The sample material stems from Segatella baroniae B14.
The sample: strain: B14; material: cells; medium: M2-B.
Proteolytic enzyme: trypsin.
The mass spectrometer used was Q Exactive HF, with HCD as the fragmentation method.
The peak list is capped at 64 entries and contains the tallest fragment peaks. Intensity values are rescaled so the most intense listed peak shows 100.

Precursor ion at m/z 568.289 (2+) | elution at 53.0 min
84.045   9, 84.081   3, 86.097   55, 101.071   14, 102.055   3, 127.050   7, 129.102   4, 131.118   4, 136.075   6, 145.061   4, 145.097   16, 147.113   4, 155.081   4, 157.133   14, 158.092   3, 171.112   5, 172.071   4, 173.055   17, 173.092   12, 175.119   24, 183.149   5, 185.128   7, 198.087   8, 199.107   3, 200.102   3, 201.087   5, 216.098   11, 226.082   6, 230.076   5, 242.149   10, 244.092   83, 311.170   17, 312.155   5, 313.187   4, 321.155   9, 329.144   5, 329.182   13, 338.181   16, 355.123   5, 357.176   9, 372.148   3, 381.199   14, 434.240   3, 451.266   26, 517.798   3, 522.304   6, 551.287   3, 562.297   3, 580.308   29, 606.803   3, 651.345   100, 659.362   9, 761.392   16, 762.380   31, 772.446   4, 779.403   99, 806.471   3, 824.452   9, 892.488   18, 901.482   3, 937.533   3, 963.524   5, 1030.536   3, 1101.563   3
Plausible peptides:
1. GDALQAELYR, almost certain, 99%
Modifications: none | Formula: C49H78N14O17 | Monoisotopic mass: 1134.5669 Da | Matched intensity: 80% | Organism: Segatella baroniae | Neutral mass: 1134.563 Da | Stretches of unproven order: G1-D2
Peak identities:
84.045   9 = imm. E-H2O, 84.081   3 = none, 86.097   55 = imm. L/I, 101.071   14 = imm. Q, 102.055   3 = imm. E, 127.050   7 = none, 129.102   4 = none, 131.118   4 = none, 136.075   6 = imm. Y, 145.061   4 = a2, 145.097   16 = none, 147.113   4 = none, 155.081   4 = none, 157.133   14 = internal-AL-CO, 158.092   3 = y1-NH3, 171.112   5 = none, 172.071   4 = none, 173.055   17 = b2, 173.092   12 = none, 175.119   24 = y1, 183.149   5 = none, 185.128   7 = internal-AL, 198.087   8 = none, 199.107   3 = none, 200.102   3 = internal-QA, 201.087   5 = internal-AE, 216.098   11 = a3, 226.082   6 = b3-H2O, 230.076   5 = none, 242.149   10 = internal-LQ, 244.092   83 = b3, 311.170   17 = none, 312.155   5 = none, 313.187   4 = internal-ALQ, 321.155   9 = y2-NH3, 329.144   5 = internal-QAE, 329.182   13 = a4, 338.181   16 = y2, 355.123   5 = none, 357.176   9 = b4, 372.148   3 = none, 381.199   14 = y6-H2O 2+, 434.240   3 = y3-NH3, 451.266   26 = y3, 517.798   3 = none, 522.304   6 = none, 551.287   3 = none, 562.297   3 = y4-H2O, 580.308   29 = y4, 606.803   3 = none, 651.345   100 = y5, 659.362   9 = none, 761.392   16 = y6-H2O, 762.380   31 = y6-NH3, 772.446   4 = none, 779.403   99 = y6, 806.471   3 = none, 824.452   9 = none, 892.488   18 = y7, 901.482   3 = none, 937.533   3 = none, 963.524   5 = y8, 1030.536   3 = none, 1101.563   3 = none
Probable second peptide in the scan: TATAEQAEEIHAYIR (3+), giving 173.09 is b2, 522.30 is y4, 659.36 is y5, 772.45 is y6, 901.48 is y7, 1030.54 is y8, 1101.56 is y9